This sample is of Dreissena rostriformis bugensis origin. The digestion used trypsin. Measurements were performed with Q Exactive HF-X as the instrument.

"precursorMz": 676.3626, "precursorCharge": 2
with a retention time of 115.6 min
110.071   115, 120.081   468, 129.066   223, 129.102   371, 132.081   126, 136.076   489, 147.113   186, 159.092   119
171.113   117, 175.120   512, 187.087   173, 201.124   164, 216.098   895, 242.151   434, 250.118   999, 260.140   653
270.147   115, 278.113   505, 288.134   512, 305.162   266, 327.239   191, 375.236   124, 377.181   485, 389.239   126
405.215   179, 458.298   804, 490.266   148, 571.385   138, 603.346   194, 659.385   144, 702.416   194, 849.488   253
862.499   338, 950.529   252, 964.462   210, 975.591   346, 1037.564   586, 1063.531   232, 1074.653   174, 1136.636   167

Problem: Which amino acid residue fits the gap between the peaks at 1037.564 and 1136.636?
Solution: gap=99.072; residue=valine (V); residue mass=99.068

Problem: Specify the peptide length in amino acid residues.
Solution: The peptide is 12 residues long.

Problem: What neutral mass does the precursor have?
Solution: Neutral mass = 2 × (m/z − 1.00728) = 1350.711 Da.

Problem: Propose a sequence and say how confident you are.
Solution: TNVSTFVIDLSR (99%)

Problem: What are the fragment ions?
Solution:
ion	m/z
imm F	120.081
y(1)	175.120
b(2)	216.098
y(3)	375.236
y(4)	490.266
y(5)	603.346
y(6)	702.416
y(7)	849.488
y(8)	950.529
y(9)	1037.564
y(10)	1136.636
Further peaks fit a co-eluting peptide: NYVLYQLPTLK (2+), giving y(1) 147.113, b(2) 278.113, b(3) 377.181, y(4) 458.298, y(5) 571.385, y(8) 975.591, y(9) 1074.653